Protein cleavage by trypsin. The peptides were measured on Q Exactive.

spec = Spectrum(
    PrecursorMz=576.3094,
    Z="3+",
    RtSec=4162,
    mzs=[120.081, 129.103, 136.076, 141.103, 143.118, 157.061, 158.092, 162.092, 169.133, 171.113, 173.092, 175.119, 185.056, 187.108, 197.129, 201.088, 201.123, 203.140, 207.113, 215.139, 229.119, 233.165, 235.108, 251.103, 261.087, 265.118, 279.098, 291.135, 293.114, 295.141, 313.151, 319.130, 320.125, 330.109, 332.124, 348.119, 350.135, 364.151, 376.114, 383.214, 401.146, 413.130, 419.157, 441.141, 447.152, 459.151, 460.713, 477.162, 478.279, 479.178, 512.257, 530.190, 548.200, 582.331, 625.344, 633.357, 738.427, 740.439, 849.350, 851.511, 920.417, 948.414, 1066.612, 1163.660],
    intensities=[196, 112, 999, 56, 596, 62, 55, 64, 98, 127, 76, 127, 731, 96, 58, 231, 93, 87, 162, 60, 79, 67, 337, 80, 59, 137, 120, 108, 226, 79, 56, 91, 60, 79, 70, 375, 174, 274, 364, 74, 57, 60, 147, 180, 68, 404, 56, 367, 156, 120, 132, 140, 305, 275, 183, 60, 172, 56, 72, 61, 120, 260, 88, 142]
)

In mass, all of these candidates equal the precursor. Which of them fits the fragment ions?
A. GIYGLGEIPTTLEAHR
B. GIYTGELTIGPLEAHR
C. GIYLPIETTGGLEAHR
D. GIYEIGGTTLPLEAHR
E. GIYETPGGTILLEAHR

E, sequence GIYETPGGTILLEAHR. In terms of matched b and y ions, the counts are 5 for A, 5 for B, 5 for C, 5 for D and 10 for E.

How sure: 0.99
Peak labels:
imm. Y: 136.076
a2: 143.118
y1-NH3: 158.092
b2: 171.113
y1: 175.119
internal TPGG: 313.151
y3: 383.214
y4: 512.257
y11++: 582.331
y5: 625.344
y6: 738.427
y7: 851.511
y10: 1066.612
y11: 1163.660